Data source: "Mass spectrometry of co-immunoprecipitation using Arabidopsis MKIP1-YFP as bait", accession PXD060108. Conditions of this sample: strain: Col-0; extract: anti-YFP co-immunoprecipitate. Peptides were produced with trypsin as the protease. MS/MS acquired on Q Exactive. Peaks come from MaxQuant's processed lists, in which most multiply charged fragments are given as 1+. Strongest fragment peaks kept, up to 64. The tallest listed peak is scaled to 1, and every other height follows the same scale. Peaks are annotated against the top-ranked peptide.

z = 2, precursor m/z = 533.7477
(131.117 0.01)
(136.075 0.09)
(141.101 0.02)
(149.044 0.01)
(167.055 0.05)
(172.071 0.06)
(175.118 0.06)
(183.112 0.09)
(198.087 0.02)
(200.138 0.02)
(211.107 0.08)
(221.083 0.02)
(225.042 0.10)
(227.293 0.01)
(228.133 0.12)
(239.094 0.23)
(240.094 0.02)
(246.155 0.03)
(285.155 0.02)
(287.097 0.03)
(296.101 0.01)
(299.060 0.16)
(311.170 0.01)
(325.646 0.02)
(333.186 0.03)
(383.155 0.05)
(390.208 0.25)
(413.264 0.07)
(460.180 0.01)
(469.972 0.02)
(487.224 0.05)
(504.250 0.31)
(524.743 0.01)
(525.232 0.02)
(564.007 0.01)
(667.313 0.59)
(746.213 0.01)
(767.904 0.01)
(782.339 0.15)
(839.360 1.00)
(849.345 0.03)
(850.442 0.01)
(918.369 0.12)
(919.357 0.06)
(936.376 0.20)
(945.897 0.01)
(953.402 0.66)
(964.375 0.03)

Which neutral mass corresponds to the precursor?
1065.481 Da, found by subtracting 1.00728 from the m/z and multiplying the difference by 2.

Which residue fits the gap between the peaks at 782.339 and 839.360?
They sit 57.021 apart, and that matches glycine (G) (residue mass 57.021).

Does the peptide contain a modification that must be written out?
Nope.

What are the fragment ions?
- y1, 175.118
- y2, 246.155
- y3, 333.186
- y4, 390.208
- y5, 504.250
- y6, 667.313
- y7, 782.339
- y8, 839.360
- y9, 953.402
- b2, 228.133
- b3, 285.155
- y5-NH3, 487.224
- y6-NH3++, 325.646
- y9-NH3, 936.376
- b2-NH3, 211.107
- b4-NH3, 383.155
- a2, 200.138
- precursor-H2O++, 524.743
- precursor-NH3++, 525.232
- int NG, 172.071
- int NGD, 287.097
- imm. Y, 136.075

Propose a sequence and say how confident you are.
INGDYNGSAR (confidence 99%)

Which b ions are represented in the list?
b2 and b3.

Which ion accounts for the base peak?
The identity of the m/z 839.360 peak is y8: the last 8 residues (GDYNGSAR), charge 1+.